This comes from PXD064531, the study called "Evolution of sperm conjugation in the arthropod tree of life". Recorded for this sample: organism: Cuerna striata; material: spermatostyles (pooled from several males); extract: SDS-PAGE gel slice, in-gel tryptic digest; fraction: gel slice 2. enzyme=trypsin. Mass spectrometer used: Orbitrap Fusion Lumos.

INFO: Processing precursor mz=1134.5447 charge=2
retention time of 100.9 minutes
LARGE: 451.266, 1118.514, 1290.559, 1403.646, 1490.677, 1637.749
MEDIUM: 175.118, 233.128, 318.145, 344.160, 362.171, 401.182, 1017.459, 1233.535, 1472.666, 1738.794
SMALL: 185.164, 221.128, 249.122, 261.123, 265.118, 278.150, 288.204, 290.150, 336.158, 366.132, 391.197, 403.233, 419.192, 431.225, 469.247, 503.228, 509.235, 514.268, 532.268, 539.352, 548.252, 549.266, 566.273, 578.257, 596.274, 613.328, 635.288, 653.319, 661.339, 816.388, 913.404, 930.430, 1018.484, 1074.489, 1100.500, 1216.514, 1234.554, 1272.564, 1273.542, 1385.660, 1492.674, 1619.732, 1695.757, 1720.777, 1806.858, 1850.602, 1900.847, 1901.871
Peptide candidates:
- VLGPYTFSIGDTSNYSDYIR: very high
Calculated monoisotopic mass: 2267.0746 Da | Share of listed intensity explained: 88% | Protein match: E1 ubiquitin-activating enzyme (g.42566, A0A1B6EJ56) | Protein positions: 268-287 | Precursor neutral mass: 2267.075 Da | Order not fixed by the main ion series: V1-P4, S16-D17
Fragment ions: 1290.559 y11, 1490.677 y13, 1118.514 y9, 1637.749 y14, 1403.646 y12, 451.266 y3, 1738.794 y15, 344.160 internal-PYT-H2O, 233.128 internal-PY-CO, 1233.535 y10, 318.145 internal-GPY, 1472.666 y13-H2O, 175.118 y1, 1017.459 y8, 362.171 internal-PYT, 653.319 y5, 816.388 y6, 261.123 internal-PY, 1619.732 y14-H2O, 930.430 y7, 1100.500 y9-H2O, 1272.564 y11-H2O, 419.192 internal-GPYT, 1901.871 y16, 1273.542 y11-NH3, 185.164 a2, 1720.777 y15-H2O, 1216.514 y10-NH3, 913.404 y7-NH3, 221.128 internal-TF-CO, 249.122 internal-TF, 613.328 b6-H2O, 596.274 internal-PYTFS, 288.204 y2, 366.132 internal-YSD, 336.158 internal-TFS, 549.266 y4-NH3, 265.118 internal-YT